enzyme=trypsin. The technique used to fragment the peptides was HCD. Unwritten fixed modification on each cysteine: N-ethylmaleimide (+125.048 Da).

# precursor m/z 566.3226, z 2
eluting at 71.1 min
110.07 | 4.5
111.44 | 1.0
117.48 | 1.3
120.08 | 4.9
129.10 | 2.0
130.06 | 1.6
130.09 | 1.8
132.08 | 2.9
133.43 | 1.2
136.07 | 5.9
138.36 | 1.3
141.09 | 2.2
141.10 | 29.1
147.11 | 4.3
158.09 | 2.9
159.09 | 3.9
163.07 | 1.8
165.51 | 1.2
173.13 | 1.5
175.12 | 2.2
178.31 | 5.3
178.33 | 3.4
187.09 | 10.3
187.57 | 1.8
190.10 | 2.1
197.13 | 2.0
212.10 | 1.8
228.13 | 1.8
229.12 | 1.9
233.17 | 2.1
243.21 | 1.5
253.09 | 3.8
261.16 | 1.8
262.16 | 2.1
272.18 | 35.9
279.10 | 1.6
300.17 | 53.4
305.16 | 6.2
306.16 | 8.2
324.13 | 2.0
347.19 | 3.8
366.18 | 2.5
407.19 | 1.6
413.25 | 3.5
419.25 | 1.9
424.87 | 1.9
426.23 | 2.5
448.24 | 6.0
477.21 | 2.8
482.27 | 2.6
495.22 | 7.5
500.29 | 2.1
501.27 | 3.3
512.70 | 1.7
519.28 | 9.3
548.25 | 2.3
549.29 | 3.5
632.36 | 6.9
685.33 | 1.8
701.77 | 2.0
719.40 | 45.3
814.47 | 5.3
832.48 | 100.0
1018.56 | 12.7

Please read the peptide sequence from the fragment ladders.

Precursor m/z 566.3226 at 2+ works out to 1130.631 Da neutral mass.

From the C-terminus, the y series, with water plus one proton (19.018) as its origin:
y1 147.11: +128.09 = K
y3 347.19: +200.08 = a gap that may be A + E (this step gives no order)
y4 448.24: +101.05 = T
y5 519.28: +71.04 = A
y6 632.36: +113.08 = L/I
y7 719.40: +87.04 = S
y8 832.48: +113.08 = L/I
y9 1018.56: +186.08 = W
Final y -> MH+: 113.08 = L/I

b ladder, starting at 1.007 for a proton, read from the N-terminus:
b2 300.17: +299.16 = a gap that may be L/I + W (this step gives no order)
b3 413.25: +113.08 = L/I
b4 500.29: +87.04 = S

That gives LWLSLAT<200.08>K; these steps do not settle the rest. L stands for leucine or isoleucine, which have the same mass.

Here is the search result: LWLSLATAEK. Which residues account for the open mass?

- AE: calculated 200.080, observed 200.08
The whole peptide comes to 1130.634 Da, against 1130.631 measured.

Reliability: confident, 99%
Annotated peaks: {"129.10": "y1-H2O", "130.09": "y1-NH3", "147.11": "y1", "159.09": "Imm-W", "272.18": "a2", "300.17": "b2", "347.19": "y3", "413.25": "b3", "448.24": "y4", "482.27": "b4-H2O", "500.29": "b4", "501.27": "y5-H2O", "519.28": "y5", "632.36": "y6", "719.40": "y7", "814.47": "y8-H2O", "832.48": "y8", "1018.56": "y9"}